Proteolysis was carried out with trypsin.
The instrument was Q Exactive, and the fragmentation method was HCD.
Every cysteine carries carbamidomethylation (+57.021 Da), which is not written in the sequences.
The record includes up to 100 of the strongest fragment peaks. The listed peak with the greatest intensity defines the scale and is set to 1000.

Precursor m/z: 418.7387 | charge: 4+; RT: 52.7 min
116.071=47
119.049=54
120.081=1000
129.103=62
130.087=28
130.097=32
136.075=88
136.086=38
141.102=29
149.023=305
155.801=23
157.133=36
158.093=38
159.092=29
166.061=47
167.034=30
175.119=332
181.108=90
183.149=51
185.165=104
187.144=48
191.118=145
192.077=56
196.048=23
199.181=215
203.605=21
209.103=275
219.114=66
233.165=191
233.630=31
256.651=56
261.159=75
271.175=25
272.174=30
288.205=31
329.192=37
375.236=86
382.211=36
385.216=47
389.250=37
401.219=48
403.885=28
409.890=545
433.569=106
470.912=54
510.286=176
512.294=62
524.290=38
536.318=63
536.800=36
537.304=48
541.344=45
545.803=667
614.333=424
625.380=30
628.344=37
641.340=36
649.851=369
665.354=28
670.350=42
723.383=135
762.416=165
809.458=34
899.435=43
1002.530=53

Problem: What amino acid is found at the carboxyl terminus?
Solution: Arginine, symbol R.

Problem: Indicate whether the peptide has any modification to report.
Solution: Negative.

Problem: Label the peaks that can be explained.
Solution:
  120.08 F immonium
  545.80 y9^2
  409.89 y10^3
  614.33 y10^2
  649.85 y11^2
  175.12 y1
  209.10 internal AH
  199.18 a2
  233.17 internal LF-CO
  510.29 y8^2
  762.42 y6
  191.12 internal FA-CO
  723.38 y12^2
  433.57 y11^3
  181.11 internal AH-CO
  261.16 internal LF
  219.11 internal FA
  536.32 y4
  1002.53 y8-NH3
  537.30 y9-H2O^2 13C
  158.09 y1-NH3
  329.19 internal ATR
  389.25 y3
  536.80 y9-H2O^2
  641.34 y11-NH3^2
  288.21 y2
  271.18 y2-NH3

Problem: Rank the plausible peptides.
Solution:
1. LLFAHATRPEFTIR 99%

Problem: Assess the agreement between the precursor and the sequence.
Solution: Calculation gives m/z 418.7387, hence an error of 0.0 ppm.

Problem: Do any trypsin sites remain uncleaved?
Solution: No missed cleavages.

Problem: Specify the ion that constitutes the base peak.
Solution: That's F immonium at m/z 120.081, in other words the immonium ion of phenylalanine.

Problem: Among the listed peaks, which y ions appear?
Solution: y1, y2, y3, y4, y6, y8, y9, y10, y11 and y12.